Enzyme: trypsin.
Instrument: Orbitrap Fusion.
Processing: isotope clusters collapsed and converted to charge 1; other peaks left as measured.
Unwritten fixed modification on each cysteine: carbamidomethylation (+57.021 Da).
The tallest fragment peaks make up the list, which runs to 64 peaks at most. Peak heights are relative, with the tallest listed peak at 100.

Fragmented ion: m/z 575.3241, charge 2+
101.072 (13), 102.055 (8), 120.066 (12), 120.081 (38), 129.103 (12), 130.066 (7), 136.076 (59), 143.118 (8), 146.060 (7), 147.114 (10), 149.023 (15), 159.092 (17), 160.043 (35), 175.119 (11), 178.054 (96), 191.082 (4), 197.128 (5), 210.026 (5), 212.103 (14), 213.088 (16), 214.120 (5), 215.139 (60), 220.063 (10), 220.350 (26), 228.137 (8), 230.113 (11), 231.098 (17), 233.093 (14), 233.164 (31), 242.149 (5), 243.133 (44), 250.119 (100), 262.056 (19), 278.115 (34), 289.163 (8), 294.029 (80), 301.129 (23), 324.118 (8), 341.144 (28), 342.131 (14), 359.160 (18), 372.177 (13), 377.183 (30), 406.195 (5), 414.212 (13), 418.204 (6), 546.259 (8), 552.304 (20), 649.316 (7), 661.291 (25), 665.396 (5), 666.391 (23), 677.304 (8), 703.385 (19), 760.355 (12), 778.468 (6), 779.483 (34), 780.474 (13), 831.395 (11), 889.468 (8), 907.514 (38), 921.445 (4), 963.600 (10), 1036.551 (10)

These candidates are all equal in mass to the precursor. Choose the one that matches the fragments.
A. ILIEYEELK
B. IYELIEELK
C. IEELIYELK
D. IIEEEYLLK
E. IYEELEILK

Answer: C, IEELIYELK.

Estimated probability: 0.99
Fragment assignments: 102.055 [Imm-E]; 129.103 [y1-H2O]; 136.076 [Imm-Y]; 147.114 [y1]; 215.139 [a2]; 243.133 [b2]; 372.177 [b3]; 406.195 [int. IYE]; 552.304 [y4]; 665.396 [y5]; 778.468 [y6]; 907.514 [y7]; 1036.551 [y8]